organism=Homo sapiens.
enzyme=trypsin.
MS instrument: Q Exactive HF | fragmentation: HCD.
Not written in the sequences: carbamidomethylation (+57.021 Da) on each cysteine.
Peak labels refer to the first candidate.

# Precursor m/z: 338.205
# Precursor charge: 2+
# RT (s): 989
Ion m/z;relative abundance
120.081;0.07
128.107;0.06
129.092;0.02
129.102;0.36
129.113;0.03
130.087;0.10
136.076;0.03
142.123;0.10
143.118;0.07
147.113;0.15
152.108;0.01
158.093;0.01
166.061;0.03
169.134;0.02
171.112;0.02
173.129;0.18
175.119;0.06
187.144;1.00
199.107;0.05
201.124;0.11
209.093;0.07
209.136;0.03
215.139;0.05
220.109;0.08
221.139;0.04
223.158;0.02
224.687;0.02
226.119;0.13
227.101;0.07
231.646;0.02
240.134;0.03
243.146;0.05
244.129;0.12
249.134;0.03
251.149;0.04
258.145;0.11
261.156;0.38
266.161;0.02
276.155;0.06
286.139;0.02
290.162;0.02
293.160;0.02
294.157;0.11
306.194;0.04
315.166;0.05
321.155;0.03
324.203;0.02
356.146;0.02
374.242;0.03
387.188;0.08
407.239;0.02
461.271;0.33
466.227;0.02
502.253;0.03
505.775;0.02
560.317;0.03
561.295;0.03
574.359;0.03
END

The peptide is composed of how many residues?
Residue count: 7.

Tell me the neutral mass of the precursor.
674.395 Da; that is (m/z − 1.00728) times 2.

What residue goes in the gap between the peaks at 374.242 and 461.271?
The residue mass of serine (S) is 87.032, which matches the gap of 87.029.

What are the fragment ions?
129.102 y1-H2O, 130.087 y1-NH3, 147.113 y1, 187.144 a2, 215.139 b2, 240.134 int. LSG-H2O, 258.145 int. LSG, 315.166 int. LSGG, 374.242 y4, 461.271 y5, 574.359 y6

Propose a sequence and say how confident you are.
TLSGGIK (prob. 90%)

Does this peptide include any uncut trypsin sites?
No site was missed.

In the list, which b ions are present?
b2.

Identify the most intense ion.
It is a2 at m/z 187.144: the first 2 residues (TL), charge 1+, minus CO.